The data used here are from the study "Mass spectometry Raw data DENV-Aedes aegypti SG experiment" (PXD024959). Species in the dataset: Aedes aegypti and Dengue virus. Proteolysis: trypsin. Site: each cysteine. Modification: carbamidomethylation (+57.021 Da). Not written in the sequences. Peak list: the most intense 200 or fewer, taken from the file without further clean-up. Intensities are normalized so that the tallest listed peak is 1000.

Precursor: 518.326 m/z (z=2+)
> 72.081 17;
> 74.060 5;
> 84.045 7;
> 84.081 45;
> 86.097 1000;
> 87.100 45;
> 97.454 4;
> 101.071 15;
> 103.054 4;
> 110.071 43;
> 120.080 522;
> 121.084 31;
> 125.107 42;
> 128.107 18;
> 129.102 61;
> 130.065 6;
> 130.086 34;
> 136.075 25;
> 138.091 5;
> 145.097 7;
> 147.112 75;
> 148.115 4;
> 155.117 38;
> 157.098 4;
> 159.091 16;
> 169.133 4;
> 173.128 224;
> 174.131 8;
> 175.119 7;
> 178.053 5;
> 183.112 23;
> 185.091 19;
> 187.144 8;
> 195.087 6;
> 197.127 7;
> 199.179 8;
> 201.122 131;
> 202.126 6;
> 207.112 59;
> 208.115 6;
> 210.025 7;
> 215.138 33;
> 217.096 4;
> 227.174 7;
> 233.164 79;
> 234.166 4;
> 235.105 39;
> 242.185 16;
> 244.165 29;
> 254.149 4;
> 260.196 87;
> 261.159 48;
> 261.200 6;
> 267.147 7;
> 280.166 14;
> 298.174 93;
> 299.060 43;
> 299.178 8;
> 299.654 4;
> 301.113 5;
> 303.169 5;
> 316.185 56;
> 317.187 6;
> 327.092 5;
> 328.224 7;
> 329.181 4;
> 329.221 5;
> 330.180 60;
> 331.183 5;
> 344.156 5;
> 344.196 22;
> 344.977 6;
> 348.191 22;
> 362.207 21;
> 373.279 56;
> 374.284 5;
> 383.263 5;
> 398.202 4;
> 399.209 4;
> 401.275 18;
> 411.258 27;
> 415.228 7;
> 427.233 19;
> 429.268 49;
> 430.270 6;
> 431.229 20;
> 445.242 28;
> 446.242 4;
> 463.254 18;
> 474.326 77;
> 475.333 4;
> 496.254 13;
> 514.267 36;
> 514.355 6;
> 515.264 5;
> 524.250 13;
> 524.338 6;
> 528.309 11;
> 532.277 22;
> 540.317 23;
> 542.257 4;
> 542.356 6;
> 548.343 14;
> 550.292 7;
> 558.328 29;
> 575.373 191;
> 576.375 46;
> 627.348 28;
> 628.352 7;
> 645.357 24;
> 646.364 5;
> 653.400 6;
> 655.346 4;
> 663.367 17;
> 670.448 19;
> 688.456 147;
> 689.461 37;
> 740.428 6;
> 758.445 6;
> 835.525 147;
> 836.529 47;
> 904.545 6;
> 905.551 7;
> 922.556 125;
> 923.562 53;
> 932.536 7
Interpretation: LSFLTTLLK
Estimated probability: 0.99
Formula: C50H86N10O13
Monoisotopic mass: 1034.6376 Da
Bonds covered: 8 of 8
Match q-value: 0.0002
Precursor neutral mass: 1034.637 Da
Fragment assignments: 147.11: y1, 260.20: y2, 373.28: y3, 474.33: y4, 575.37: y5, 688.46: y6, 835.53: y7, 922.56: y8, 201.12: b2, 348.19: b3, 663.37: b6, 129.10: y1-H2O, 130.09: y1-NH3, 242.19: y2-H2O, 670.45: y6-H2O, 904.55: y8-H2O, 183.11: b2-H2O, 330.18: b3-H2O, 645.36: b6-H2O, 758.45: b7-H2O, 173.13: a2, 187.14: internal-LT-CO, 197.13: internal-LT-H2O, 199.18: internal-LL-CO, 207.11: internal-SF-CO, 215.14: internal-LT, 217.10: internal-SF-H2O, 227.17: internal-LL, 233.16: internal-FL-CO, 235.11: internal-SF, 261.16: internal-FL, 298.17: internal-LTT-H2O, 316.19: internal-LTT, 328.22: internal-TLL, 344.20: internal-FLT-H2O, 362.21: internal-FLT, 429.27: internal-LTTL, 463.25: internal-FLTT, 74.06: imm T, 84.08: imm K-NH3, 86.10: imm L/I, 120.08: imm F, 87.10: imm L/I+i, 121.08: imm F+i, 148.12: y1+i, 174.13: a2+i, 202.13: b2+i, 208.12: internal-SF-CO+i, 234.17: internal-FL-CO+i, 261.20: y2+i, 299.18: internal-LTT-H2O+i, 317.19: internal-LTT+i, 331.18: b3-H2O+i, 374.28: y3+i, 430.27: internal-LTTL+i, 475.33: y4+i, 576.38: y5+i, 646.36: b6-H2O+i, 689.46: y6+i, 836.53: y7+i, 905.55: y8-H2O+i, 923.56: y8+i